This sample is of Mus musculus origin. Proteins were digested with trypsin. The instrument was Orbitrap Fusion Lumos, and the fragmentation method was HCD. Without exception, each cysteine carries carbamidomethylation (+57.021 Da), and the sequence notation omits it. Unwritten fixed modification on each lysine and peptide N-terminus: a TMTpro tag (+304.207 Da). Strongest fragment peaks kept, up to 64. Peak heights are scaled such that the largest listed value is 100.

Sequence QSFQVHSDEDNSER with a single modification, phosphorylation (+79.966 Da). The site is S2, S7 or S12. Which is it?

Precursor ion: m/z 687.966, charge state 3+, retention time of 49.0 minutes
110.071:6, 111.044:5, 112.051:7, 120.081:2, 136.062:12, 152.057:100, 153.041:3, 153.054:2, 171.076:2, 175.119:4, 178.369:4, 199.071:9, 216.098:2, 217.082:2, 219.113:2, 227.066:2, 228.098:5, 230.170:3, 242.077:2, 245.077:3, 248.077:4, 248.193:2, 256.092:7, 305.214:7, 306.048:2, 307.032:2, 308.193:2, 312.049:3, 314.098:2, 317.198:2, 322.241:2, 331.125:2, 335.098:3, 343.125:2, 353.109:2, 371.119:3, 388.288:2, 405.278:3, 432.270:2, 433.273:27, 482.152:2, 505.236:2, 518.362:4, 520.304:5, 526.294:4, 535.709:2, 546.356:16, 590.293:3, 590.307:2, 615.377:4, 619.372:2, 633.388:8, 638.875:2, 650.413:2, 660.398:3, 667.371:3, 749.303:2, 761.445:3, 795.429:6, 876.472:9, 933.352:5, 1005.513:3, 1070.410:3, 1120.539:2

For b2 at 520.304, b3 at 667.371 and b4 at 795.429, S7 gives a match and placement on S2 gives none. Localization to S7 is in line with y4 at 505.236 and y6 at 749.303; localization to S12 is not. Site assignment: S7 (QSFQVHS[Phospho]DEDNSER).

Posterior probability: 0.99
What each peak is: 433.273 b1 | 305.214 intact tag | 110.071 H immonium | 795.429 b4 | 520.304 b2 | 933.352 y8-H3PO4 | 175.119 y1 | 1070.410 y9-H3PO4 | 405.278 a1 | 667.371 b3 | 749.303 y6 | 505.236 y4 | 535.709 y9-H3PO4²⁺ | 120.081 F immonium